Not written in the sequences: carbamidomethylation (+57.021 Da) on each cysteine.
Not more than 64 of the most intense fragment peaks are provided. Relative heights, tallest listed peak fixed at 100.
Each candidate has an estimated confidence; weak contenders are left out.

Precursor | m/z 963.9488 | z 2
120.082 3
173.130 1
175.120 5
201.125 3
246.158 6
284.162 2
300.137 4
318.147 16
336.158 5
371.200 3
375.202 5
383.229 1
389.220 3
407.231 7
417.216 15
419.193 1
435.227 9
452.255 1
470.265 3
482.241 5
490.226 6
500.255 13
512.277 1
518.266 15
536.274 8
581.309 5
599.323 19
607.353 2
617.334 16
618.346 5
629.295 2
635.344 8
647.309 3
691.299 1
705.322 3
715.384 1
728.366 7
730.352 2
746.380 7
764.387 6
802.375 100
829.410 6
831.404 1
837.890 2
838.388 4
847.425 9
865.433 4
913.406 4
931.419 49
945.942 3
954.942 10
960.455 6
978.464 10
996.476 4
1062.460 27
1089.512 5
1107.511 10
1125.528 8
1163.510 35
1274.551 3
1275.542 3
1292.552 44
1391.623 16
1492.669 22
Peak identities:
175.120: y1 +R
246.158: y2 +A
375.202: y3 +E
490.226: y4 +D
705.322: y6 +SQ
802.375: y7 +P
931.419: y8 +E
1062.460: y9 +M
1163.510: y10 +T
1292.552: y11 +E
1391.623: y12 +V
1492.669: y13 +T
336.158: b3 +FST
435.227: b4 +V
536.274: b5 +T
635.344: b6 +V
764.387: b7 +E
865.433: b8 +T
996.476: b9 +M
1125.528: b10 +E
913.406: y8-18
1274.551: y11-18
837.890: y15-18^2+
838.388: y15-17^2+
318.147: b3-18
417.216: b4-18
518.266: b5-18
617.334: b6-18
746.380: b7-18
847.425: b8-18
978.464: b9-18
1107.511: b10-18
407.231: a4
607.353: a6
954.942: precursor-18^2+
173.130: internal TV-28
201.125: internal TV
120.082: Imm-F
Call: FSTVTVETMEPSQDEAR
Certainty: 0.99
Chemical formula: C80H127N21O32S | Calculated monoisotopic mass: 1925.8677 Da | Intensity explained: 82% | Source protein: Leucine-rich repeat-containing protein 4C (LRRC4C, Q9HCJ2) | Taxon: Homo sapiens | Measured neutral mass: 1925.883 Da | Residues whose order the peaks leave open: F1-T3, S12-Q13

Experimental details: The sample was obtained from Homo sapiens. Fragmentation = HCD.